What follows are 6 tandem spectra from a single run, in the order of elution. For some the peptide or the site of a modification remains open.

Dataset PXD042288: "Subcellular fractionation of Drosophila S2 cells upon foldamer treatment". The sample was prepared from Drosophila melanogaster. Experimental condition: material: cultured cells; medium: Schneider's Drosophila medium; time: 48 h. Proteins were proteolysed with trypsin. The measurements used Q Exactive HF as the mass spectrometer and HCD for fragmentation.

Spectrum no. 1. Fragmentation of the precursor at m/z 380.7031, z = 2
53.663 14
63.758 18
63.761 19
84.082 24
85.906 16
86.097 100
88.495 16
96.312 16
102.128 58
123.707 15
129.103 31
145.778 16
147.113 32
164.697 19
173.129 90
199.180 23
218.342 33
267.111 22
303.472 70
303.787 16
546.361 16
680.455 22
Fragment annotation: no assignments
First choice: unassigned

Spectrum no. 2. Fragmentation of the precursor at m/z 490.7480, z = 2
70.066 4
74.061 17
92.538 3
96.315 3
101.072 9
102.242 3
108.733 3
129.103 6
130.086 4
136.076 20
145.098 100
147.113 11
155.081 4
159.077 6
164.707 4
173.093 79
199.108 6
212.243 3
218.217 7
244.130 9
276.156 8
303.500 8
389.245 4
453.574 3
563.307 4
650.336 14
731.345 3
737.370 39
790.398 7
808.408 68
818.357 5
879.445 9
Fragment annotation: 147.11 is y1 +K; 276.16 is y2 +E; 808.41 is y6; 879.45 is y7 +A; 173.09 is b2 +TA; 129.10 is y1-H2O; 130.09 is y1-NH3; 790.40 is y6-H2O; 155.08 is b2-H2O; 74.06 is a1; 145.10 is a2
First choice: TAMKSWEK, 0.70

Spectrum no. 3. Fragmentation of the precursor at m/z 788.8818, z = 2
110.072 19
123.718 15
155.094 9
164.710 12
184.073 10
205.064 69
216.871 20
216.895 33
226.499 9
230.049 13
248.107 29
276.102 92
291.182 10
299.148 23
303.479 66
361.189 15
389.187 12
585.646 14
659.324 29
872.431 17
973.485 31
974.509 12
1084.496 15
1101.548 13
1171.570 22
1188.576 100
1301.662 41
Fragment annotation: 1188.58 is y10; 1301.66 is y11 +I; 276.10 is b2 +M[+15.9949]Q; 389.19 is b3 +I; 1171.57 is y10-NH3; 248.11 is a2; 361.19 is a3
First choice: M[+15.9949]QIVSDFDYTITK, 0.45

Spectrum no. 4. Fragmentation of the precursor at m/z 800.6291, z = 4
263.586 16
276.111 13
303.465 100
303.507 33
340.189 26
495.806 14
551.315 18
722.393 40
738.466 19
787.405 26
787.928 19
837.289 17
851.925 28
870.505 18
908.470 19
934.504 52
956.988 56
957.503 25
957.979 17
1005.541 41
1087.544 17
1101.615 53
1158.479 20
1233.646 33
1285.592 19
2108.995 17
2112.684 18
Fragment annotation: 738.47 is y6; 1101.62 is y9 +PEH; 551.32 is y9(2+); 787.41 is y13(2+); 851.93 is y14(2+) +E; 908.47 is y15(2+) +L; 956.99 is y16(2+) +P; 1158.48 is b9; 340.19 is internal EPL
First choice: LLDQWEEDEEPLEDDELPEHLRPQPK, 0.90
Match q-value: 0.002

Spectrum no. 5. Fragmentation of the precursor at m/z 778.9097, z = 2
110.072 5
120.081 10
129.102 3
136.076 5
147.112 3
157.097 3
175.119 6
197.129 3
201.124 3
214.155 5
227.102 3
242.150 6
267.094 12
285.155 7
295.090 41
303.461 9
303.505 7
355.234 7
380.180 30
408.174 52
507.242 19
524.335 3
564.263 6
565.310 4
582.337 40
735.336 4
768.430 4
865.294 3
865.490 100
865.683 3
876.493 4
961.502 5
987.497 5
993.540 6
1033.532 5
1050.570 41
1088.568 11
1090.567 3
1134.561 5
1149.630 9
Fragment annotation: no assignments
First choice: unidentified

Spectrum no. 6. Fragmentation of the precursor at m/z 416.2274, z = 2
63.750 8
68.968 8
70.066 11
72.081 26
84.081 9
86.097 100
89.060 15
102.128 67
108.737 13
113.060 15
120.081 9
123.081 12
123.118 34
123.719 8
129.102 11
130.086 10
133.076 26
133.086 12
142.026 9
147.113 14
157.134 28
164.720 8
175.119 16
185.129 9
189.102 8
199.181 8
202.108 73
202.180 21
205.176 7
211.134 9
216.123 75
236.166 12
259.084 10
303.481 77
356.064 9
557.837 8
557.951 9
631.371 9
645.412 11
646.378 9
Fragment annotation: no assignments
First choice: unidentified